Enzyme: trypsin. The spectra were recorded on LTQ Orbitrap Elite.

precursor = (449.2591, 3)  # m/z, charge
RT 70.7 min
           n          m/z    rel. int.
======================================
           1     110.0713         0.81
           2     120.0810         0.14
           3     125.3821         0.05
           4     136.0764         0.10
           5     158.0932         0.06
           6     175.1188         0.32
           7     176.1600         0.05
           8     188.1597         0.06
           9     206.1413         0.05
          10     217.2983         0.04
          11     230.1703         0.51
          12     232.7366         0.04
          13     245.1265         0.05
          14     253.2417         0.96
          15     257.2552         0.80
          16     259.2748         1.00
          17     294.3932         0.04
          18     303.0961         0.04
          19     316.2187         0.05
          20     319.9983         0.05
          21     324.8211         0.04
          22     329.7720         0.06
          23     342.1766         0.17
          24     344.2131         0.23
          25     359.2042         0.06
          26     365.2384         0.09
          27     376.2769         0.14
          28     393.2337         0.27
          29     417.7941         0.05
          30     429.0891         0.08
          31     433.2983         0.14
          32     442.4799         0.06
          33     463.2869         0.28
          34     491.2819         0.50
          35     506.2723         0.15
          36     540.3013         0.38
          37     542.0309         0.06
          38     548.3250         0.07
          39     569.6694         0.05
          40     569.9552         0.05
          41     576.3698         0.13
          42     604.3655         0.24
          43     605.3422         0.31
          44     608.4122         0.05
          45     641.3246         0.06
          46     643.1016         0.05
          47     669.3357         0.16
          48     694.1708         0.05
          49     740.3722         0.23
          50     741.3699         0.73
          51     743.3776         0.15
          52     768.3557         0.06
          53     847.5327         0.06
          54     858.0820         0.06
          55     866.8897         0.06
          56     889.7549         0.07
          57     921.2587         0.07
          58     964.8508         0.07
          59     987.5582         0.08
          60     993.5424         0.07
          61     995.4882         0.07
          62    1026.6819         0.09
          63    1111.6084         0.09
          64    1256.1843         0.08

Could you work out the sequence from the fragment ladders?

The precursor, m/z 449.2591 with charge state 3+, has neutral mass 1344.755 Da.

Start at 19.018 (water plus a proton) and follow the y series from the C-terminus:
y1 376.2769: +357.2591 = K(+229.16)
y2 433.2983: +57.0214 = G
y3 548.3250: +115.0267 = D
y4 605.3422: +57.0172 = G
Whole peptide (MH+) minus the last y ion: 740.42 = a gap that this step does not resolve

b ions: N-terminus first, starting mass one proton (1.007):
b1 344.2131: +343.2058 = N with the terminal +229.16
b2 491.2819: +147.0688 = F
b3 604.3655: +113.0836 = L/I

Across the two ladders, b 604.3655 to the complement of y 605.3422: 137.06 = H

Record: peptide (tmt)-NFLHGDGK(tmt), matched; mass 1344.756 Da, calculated. Note that the steps do not separate L from I.

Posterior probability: 0.99
Annotated peaks: H immonium (110.0713), F immonium (120.0810), whole tag (230.1703), a1 (316.2187), b1 (344.2131), y1 (376.2769), y2 (433.2983), a2 (463.2869), b2 (491.2819), y3 (548.3250), a3 (576.3698), b3 (604.3655), y4 (605.3422)